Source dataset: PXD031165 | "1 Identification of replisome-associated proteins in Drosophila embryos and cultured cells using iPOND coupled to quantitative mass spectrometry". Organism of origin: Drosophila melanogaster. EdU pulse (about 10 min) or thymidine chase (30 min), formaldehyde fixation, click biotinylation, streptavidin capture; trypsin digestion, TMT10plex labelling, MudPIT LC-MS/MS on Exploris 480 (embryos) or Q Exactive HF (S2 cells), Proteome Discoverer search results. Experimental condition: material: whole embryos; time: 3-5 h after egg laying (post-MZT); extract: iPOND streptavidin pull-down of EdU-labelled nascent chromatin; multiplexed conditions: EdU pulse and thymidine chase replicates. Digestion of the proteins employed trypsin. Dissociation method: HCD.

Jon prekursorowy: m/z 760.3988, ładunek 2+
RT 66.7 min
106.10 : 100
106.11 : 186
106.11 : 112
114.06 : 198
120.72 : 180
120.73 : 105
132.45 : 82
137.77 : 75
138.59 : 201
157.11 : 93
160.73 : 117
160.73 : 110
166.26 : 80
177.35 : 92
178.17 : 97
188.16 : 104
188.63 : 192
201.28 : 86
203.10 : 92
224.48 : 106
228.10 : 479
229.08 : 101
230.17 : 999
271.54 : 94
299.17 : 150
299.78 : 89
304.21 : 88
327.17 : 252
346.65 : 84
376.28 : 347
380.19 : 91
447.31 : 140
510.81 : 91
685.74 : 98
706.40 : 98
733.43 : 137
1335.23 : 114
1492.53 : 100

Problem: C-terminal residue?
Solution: Residue: lysine (K).

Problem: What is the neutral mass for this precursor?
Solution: Computed: 1518.783 Da. Method: (m/z − 1.00728) × 2.

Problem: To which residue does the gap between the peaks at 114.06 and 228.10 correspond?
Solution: Difference 114.04, in line with asparagine (N) (residue mass 114.04).

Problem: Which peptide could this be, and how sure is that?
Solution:
1. [+42.0106]-ANVESMIVEEK[+229.1629]: 99%

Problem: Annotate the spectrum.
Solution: y1 (376.28), y4 (733.43), b1 (114.06), b2 (228.10), b3 (327.17), a3 (299.17), intact tag (230.17)

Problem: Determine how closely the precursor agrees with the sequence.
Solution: The deviation from the calculated m/z of 760.3974 is +1.8 ppm.

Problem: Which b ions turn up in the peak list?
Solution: b1, b2 and b3.

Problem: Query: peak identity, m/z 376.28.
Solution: m/z 376.28, ion y1, the last residue (K), charge 1+.